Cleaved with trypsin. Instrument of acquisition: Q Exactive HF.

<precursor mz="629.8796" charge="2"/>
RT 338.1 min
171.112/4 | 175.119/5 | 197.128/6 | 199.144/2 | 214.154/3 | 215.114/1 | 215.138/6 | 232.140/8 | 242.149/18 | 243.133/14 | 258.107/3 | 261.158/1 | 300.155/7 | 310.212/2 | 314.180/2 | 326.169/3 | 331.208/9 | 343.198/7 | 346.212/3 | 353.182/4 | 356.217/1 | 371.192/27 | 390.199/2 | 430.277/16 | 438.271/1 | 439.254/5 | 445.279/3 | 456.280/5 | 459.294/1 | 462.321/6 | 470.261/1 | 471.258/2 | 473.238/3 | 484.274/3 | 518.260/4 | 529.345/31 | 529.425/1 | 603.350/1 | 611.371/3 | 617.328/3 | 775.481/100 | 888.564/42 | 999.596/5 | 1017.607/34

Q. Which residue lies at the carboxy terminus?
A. Arginine, R.

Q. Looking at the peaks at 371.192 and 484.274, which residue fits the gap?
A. Delta = 113.082; match: leucine or isoleucine (L/I) (residue mass 113.084).

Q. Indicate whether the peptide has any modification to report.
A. No, none to report.

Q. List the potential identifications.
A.
1. AGIEIFVVVVGR	confident

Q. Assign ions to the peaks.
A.
y7: 775.481
y8: 888.564
y9: 1017.607
y5: 529.345
b4: 371.192
b3: 242.149
y4: 430.277
int(IE): 243.133
y3: 331.208
y2: 232.140
a4: 343.198
int(GIE): 300.155
int(IE-CO): 215.138
y9-H2O: 999.596
y1: 175.119
a5: 456.280
b4-H2O: 353.182
int(GI): 171.112
int(FVVV): 445.279
b5: 484.274
a3: 214.154
int(FVV): 346.212
y3-NH3: 314.180
int(VV): 199.144
int(EIF): 390.199
int(IEI): 356.217
y2-NH3: 215.114
int(IFVV): 459.294
int(IF): 261.158

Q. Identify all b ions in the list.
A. b3, b4 and b5.

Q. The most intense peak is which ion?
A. Identity of m/z 775.481: y7 - the last 7 residues (FVVVVGR), charge 1+.